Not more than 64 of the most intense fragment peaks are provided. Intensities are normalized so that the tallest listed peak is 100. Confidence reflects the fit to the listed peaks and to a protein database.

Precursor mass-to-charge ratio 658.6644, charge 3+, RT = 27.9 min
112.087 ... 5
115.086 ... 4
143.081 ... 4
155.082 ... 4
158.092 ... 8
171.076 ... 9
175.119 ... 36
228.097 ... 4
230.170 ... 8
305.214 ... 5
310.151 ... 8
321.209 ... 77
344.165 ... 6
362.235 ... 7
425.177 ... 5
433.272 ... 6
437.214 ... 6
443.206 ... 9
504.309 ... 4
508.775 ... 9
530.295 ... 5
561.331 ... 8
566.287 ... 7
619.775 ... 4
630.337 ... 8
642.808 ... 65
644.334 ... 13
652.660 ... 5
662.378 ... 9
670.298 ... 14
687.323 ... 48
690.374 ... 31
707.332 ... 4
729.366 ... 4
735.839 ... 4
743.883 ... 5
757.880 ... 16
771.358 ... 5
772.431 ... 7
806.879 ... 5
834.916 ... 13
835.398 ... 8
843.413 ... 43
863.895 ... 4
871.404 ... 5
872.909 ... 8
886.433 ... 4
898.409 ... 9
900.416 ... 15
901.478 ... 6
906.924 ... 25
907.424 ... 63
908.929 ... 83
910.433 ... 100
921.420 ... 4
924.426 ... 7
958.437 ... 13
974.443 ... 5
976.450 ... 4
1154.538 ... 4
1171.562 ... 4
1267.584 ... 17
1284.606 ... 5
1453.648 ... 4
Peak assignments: {"y1 +R": 175.119, "y7": 687.323, "y7^2+": 344.165, "y9 +GV": 843.413, "y10 +D": 958.437, "y12 +GR": 1171.562, "y13 +P(ox)": 1284.606, "y13^2+": 642.808, "y14^2+ +E": 707.332, "y15^2+ +G": 735.839, "y16^2+ +A": 771.358, "y17^2+ +A": 806.879, "b1 +(tmtpro)-G": 362.235, "b2 +A": 433.272, "b3 +A": 504.309, "b4 +G": 561.331, "b5 +E": 690.374, "b8^2+ +P(ox)GR": 508.775, "b9^2+ +D": 566.287, "b11^2+ +GV": 644.334, "b13^2+ +P(ox)G": 729.366, "b14^2+ +G": 757.880, "b16^2+ +PG": 834.916, "y1-NH3": 158.092, "y4-NH3": 443.206, "y7-NH3": 670.298, "y12-NH3": 1154.538, "y13-NH3": 1267.584, "y15-NH3": 1453.648, "a5": 662.378, "parent-H2O^3+": 652.660, "internal-AA-CO": 115.086, "internal-AA": 143.081, "internal-GP": 155.082, "internal-P(ox)G": 171.076, "internal-P(ox)GG": 228.097, "imm(R-NH3)": 112.087, "tag ion": 305.214}
Top hit: (tmtpro)-GAAGEP(ox)GRDGVP(ox)GGPGMR (likely)
Measured neutral mass: 1972.971 Da

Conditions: The sample is from Homo sapiens. The protein sample was treated with trypsin for digestion. Spectra were recorded on Orbitrap Exploris 480 using HCD fragmentation.